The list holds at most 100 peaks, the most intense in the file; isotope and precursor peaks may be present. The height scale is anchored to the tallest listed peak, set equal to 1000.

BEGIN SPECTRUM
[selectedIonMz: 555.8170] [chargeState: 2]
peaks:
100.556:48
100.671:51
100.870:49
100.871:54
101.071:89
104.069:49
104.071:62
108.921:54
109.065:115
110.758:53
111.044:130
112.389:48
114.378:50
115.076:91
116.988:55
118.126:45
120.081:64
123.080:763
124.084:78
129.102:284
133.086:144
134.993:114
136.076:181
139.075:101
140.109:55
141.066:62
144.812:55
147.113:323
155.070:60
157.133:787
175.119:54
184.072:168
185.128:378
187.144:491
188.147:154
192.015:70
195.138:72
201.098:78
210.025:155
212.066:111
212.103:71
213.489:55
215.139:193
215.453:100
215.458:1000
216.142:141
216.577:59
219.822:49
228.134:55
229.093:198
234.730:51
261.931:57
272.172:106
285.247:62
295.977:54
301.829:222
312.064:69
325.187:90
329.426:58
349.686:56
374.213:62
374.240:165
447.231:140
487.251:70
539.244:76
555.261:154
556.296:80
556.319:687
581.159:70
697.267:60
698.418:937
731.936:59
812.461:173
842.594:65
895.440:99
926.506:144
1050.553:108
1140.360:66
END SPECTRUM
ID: ALNNPNINIK 99%
Formula: C48H83N15O15
Calculated monoisotopic mass: 1109.6193 Da
Precursor error: +0.1 ppm
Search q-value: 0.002
Precursor neutral mass: 1109.619 Da
Order taken from the database: A1-L2, P5-I7, N8-I9
Marked peaks: y6 (698.418); a2 (157.133); b2 (185.128); y1 (147.113); y1-H2O (129.102); y7 (812.461); y3 (374.240); y8 (926.506); int. PNI (325.187)

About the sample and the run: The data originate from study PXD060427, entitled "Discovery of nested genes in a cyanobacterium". Origin (species): Synechocystis sp. PCC 6803. The study combined ribosome profiling and deep proteomics to identify nested genes in the cyanobacterium Synechocystis sp. PCC 6803. FLAG-tagged proteins, including nested-gene products and their host-gene products, with sfGFP-FLAG as control, were expressed from a rhamnose-inducible plasmid and subjected to anti-FLAG co-immunoprecipitation in triplicate. Sample conditions: strain: PCC 6803 wild type; material: cells; genotype: wild type carrying rhamnose-inducible FLAG-tagged protein plasmid; medium: CD medium, high-density cultivation; time: 24 h after rhamnose induction; extract: anti-FLAG co-immunoprecipitation eluate. Peptides were produced with trypsin as the protease. MS/MS acquired on Q Exactive HF. The software merged each recognised isotope cluster into one peak at charge 1.